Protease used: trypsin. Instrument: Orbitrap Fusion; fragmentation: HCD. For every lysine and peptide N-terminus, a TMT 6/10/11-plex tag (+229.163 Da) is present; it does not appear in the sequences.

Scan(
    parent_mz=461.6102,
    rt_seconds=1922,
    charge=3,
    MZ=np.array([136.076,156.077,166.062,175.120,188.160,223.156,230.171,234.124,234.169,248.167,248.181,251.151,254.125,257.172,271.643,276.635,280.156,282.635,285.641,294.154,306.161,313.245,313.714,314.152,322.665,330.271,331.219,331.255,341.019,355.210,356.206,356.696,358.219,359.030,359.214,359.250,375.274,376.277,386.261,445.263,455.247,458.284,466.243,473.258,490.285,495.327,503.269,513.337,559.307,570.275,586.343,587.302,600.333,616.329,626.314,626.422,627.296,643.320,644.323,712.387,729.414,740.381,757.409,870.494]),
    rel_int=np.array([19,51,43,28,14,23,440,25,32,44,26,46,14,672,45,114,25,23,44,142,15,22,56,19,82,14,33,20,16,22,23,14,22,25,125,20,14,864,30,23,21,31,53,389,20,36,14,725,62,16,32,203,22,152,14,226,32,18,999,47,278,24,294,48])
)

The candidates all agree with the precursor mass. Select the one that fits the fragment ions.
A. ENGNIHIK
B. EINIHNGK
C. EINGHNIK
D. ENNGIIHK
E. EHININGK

The peptide is ENNGIIHK (D). Matched b and y ions: 7 for A, 3 for B, 3 for C, 11 for D and 2 for E.

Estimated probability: 99%
Interpreted peaks: 644.323 [b4], 376.277 [y1], 513.337 [y2], 257.172 [y2^2], 230.171 [cleaved tag], 473.258 [b2], 757.409 [b5], 729.414 [a5], 626.422 [y3], 587.302 [b3], 616.329 [a4], 359.214 [b1], 559.307 [a3], 313.714 [y3^2], 870.494 [b6], 251.151 [int IH], 495.327 [y2-H2O], 331.219 [a1], 627.296 [b4-NH3], 740.381 [b5-NH3], 445.263 [a2], 223.156 [int IH-CO], 455.247 [b2-H2O], 359.250 [y1-NH3], 570.275 [b3-NH3], 626.314 [b4-H2O]